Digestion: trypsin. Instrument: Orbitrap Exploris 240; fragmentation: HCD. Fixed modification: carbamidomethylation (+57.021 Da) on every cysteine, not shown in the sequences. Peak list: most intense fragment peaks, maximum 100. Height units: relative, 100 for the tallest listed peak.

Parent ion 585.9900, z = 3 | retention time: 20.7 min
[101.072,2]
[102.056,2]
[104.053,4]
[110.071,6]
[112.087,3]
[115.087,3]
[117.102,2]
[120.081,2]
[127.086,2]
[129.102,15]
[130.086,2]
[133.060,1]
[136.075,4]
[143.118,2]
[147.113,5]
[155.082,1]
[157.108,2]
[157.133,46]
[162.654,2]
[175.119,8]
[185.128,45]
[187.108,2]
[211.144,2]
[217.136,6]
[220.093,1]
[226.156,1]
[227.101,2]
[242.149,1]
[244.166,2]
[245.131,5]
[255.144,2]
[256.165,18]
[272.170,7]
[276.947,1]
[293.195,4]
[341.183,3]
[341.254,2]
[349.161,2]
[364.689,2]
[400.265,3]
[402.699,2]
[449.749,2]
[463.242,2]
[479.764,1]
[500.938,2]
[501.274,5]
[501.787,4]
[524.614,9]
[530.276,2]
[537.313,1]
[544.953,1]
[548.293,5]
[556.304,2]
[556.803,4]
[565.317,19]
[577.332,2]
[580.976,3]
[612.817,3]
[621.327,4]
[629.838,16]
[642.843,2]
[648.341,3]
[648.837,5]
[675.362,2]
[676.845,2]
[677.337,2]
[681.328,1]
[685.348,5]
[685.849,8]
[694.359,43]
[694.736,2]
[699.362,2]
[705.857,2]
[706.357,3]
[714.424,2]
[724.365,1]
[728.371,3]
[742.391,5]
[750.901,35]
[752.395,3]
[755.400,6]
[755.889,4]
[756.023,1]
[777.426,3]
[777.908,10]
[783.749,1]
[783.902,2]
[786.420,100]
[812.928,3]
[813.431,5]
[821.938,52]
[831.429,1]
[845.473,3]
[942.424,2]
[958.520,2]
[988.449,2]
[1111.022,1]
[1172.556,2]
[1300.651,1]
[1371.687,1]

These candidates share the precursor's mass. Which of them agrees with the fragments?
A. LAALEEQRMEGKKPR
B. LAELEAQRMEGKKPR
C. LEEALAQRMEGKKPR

Candidate A: LAALEEQRMEGKKPR. Matched b and y fragment ions: 15 for A, 12 for B and 10 for C.

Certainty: firm, 99%
Fragment assignments: 101.072 is Q immonium, 102.056 is E immonium, 104.053 is M immonium, 112.087 is R-17 immonium, 157.108 is y1-18, 157.133 is a2, 175.119 is y1, 185.128 is b2, 226.156 is KP internal, 255.144 is y2-17, 256.165 is b3, 272.170 is y2, 293.195 is y5^2, 400.265 is y3, 500.938 is y12^3, 524.614 is y13^3, 548.293 is y14^3, 556.803 is y9-17^2, 565.317 is y9^2, 621.327 is y10-17^2, 629.838 is y10^2, 685.348 is y11-18^2, 685.849 is y11-17^2, 694.359 is y11^2, 714.424 is y6, 742.391 is y12-17^2, 750.901 is y12^2, 755.400 is b7, 777.908 is y13-17^2, 786.420 is y13^2, 812.928 is y14-18^2, 813.431 is y14-17^2, 821.938 is y14^2, 845.473 is y7